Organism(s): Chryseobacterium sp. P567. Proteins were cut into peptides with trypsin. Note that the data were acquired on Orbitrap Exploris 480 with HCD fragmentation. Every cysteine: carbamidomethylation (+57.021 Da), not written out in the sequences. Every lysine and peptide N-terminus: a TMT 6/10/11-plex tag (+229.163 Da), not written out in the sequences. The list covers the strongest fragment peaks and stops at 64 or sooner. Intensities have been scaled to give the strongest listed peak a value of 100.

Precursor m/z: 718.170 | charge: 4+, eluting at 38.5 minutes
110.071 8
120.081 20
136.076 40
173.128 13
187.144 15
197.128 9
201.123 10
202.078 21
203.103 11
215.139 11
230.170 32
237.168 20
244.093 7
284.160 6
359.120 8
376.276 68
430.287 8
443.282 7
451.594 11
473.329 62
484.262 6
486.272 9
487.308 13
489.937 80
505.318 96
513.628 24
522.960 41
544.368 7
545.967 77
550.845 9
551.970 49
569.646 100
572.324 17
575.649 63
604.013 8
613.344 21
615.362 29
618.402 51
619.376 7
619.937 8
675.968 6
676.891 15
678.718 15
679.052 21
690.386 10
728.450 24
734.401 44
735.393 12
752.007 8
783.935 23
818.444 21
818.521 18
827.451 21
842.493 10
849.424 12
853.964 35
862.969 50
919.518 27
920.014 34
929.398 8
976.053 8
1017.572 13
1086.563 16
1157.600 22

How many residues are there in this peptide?
A total of 20 residues.

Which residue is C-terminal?
K, that is, lysine.

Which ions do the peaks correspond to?
y1 +K at 376.276, y2 +E at 505.318, y3 +L at 618.402, y5 +VT at 818.521, b6++ at 550.845, b7++ +H at 619.376, b8++ +D at 676.891, b8+++ at 451.594, b9++ +D at 734.401, b9+++ at 489.937, b10++ +V at 783.935, b10+++ at 522.960, b11++ +S at 827.451, b11+++ at 551.970, b12++ +A at 862.969, b12+++ at 575.649, b13++ +L at 919.518, b13+++ at 613.344, b14++ +L at 976.053, y2-H2O at 487.308, b11-H2O++ at 818.444, b12-H2O++ at 853.964, b15-H2O++ at 1017.572, int. VT-CO at 173.128, int. LT-CO at 187.144, int. LT-H2O at 197.128, int. VT at 201.123, int. LT at 215.139, immonium H at 110.071, intact tag at 230.170, b13++ iso1 at 920.014

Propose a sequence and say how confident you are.
KVTAQNHDDVSALLTVTLEK, probability 99%

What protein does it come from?
Trigger factor (EG352_10870, A0AAD0YSS9, Chryseobacterium indologenes), residues 2 to 21 (shared; other genes: 2).

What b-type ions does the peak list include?
b6, b7, b8, b9, b10, b11, b12, b13 and b14.

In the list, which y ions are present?
y1, y2, y3 and y5.

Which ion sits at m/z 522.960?
m/z 522.960 is b10+++: the first 10 residues (KVTAQNHDDV), charge 3+.